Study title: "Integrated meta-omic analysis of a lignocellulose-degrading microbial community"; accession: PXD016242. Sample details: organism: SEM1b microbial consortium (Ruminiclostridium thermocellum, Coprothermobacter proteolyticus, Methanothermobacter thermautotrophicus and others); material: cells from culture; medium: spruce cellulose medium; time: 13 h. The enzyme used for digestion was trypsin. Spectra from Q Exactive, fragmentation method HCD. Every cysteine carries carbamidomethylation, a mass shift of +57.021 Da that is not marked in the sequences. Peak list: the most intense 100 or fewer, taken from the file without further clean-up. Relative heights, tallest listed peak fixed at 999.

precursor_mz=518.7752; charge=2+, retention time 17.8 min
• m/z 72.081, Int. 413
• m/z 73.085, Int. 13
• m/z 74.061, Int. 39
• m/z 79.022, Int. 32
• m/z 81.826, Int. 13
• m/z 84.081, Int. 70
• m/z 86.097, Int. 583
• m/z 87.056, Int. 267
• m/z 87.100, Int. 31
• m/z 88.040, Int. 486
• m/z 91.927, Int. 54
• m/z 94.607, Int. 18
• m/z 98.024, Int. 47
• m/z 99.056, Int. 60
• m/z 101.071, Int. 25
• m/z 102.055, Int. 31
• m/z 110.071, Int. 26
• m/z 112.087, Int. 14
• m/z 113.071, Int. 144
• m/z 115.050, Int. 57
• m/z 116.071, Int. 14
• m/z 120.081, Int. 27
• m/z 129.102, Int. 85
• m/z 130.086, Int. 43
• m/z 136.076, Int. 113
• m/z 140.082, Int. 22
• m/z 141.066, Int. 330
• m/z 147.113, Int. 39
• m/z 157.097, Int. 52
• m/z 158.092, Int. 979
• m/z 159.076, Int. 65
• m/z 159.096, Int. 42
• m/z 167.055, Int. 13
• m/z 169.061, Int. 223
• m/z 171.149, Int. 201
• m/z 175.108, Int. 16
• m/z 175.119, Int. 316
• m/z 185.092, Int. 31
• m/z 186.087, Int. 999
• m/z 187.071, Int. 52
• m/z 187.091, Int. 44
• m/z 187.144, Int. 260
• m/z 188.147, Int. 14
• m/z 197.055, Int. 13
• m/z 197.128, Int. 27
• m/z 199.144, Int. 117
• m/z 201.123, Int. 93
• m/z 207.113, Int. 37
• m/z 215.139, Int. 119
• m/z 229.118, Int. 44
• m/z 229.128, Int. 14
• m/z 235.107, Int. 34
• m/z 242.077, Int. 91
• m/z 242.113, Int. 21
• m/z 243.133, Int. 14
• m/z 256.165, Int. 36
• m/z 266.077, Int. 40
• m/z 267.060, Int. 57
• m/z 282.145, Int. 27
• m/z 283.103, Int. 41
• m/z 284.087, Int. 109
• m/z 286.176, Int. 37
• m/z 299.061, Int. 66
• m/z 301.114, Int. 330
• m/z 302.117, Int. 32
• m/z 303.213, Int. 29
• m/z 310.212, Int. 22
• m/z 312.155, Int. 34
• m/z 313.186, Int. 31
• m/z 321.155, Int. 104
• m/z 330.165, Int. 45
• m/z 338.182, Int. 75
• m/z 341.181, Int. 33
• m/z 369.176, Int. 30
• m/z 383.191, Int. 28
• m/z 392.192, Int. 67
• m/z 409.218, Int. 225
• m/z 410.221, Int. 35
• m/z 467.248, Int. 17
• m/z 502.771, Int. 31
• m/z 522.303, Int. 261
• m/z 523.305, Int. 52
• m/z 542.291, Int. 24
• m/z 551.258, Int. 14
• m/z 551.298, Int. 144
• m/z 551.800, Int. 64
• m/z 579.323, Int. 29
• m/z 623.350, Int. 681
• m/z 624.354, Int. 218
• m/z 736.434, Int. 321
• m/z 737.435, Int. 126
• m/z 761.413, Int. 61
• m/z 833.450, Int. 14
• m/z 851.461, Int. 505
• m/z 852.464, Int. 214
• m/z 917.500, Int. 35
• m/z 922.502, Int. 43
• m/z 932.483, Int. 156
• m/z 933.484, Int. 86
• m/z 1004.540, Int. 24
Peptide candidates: {"NADITIAYR": "99%"}
Monoisotopic mass: 1035.5349 Da
Precursor error: +0.9 ppm
Cleavages seen: 8 of 8
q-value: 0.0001
Protein: Glucose-1-phosphate adenylyltransferase, GlgD subunit (Cthe_3167, A3DK83)
Protein's organism: Acetivibrio thermocellus
Order not fixed by the main ion series: none
Assignments: 175.119 -> y1+ | 338.182 -> y2+ | 409.218 -> y3+ | 522.303 -> y4+ | 623.350 -> y5+ | 736.434 -> y6+ | 851.461 -> y7+ | 922.502 -> y8+ | 186.087 -> b2+ | 301.114 -> b3+ | 321.155 -> y2-NH3+ | 392.192 -> y3-NH3+ | 833.450 -> y7-H2O+ | 169.061 -> b2-NH3+ | 283.103 -> b3-H2O+ | 284.087 -> b3-NH3+ | 87.056 -> a1+ | 158.092 -> a2+ | 159.076 -> internal AD-CO | 187.071 -> internal AD | 187.144 -> internal IT-CO | 197.128 -> internal IT-H2O | 201.123 -> internal DI-CO | 207.113 -> internal AY-CO | 215.139 -> internal IT | 229.118 -> internal DI | 235.107 -> internal AY | 286.176 -> internal TIA | 312.155 -> internal DIT-H2O | 330.165 -> internal DIT | 74.061 -> imm(T) | 86.097 -> imm(L/I) | 88.040 -> imm(D) | 112.087 -> imm(R-NH3) | 136.076 -> imm(Y) | 87.100 -> imm(L/I) M+1 | 159.096 -> a2+ M+1 | 187.091 -> b2+ M+1 | 188.147 -> internal IT-CO M+1 | 302.117 -> b3+ M+1 | 410.221 -> y3+ M+1 | 523.305 -> y4+ M+1 | 624.354 -> y5+ M+1 | 737.435 -> y6+ M+1 | 852.464 -> y7+ M+1